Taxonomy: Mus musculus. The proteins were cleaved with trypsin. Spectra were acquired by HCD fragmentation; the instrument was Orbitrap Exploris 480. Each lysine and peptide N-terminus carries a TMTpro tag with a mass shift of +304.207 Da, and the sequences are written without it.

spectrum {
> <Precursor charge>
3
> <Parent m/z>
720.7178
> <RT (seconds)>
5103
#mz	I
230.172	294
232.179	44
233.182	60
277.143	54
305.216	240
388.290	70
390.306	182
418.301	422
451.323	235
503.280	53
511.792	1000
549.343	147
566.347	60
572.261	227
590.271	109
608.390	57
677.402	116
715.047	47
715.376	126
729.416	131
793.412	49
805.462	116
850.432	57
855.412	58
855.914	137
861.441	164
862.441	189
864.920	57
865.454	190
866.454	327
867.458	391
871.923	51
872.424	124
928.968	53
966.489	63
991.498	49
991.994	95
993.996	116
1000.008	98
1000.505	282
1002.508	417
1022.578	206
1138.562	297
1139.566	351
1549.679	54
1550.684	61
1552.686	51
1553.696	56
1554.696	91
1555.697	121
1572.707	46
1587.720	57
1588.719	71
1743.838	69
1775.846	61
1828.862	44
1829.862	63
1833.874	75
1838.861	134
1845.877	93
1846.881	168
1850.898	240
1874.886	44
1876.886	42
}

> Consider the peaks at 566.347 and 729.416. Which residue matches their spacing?
The residue mass of tyrosine (Y) is 163.063, which matches the gap of 163.069.

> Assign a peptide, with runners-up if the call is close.
- IMQQMSDHRYDK (confidence 99%)

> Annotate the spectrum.
ion	m/z
y1	451.323
y2	566.347
y3	729.416
y5	1022.578
y5^2	511.792
y11^2	871.923
b1	418.301
b2	549.343
b3	677.402
b4	805.462
b7	1138.562
b11^2	855.412
y5-17^2	503.280
a1	390.306
precursor-17^3	715.047
int(DHRY)	572.261
cleaved tag	305.216
b7 isotope	1139.566